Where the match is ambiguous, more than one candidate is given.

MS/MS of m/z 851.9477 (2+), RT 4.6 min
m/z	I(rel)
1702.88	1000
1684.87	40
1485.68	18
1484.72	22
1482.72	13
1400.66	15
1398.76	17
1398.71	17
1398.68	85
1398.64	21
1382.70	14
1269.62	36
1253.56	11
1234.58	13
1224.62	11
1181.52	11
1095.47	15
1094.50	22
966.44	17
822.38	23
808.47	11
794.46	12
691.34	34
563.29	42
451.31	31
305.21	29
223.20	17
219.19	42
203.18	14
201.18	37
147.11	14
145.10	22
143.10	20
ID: (+304.21)-EEQMSGQSAK(+304.21) (90%)
PTMs: an iTRAQ 8-plex tag on the N-terminus and an iTRAQ 8-plex tag on K10; Molecular formula: C56[13C]14H119N19[15N]2O25S; Mass error: -0.5 ppm; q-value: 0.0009; Observed mass: 1701.881 Da
Matched peaks:
b2	563.29
y9	1269.62
b3	691.34
y1	451.31
cleaved tag	305.21
b4	822.38
b7	1094.50
b6	966.44
y5	794.46
b8	1181.52

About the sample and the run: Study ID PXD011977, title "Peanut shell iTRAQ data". Sample: Arachis hypogaea. Conditions of this sample: run type: fraction series; material: shell; extract: high-pH reversed-phase peptide fraction; itraq channels: mixed treatment conditions. Digestion: trypsin. Instrument used: TripleTOF 5600.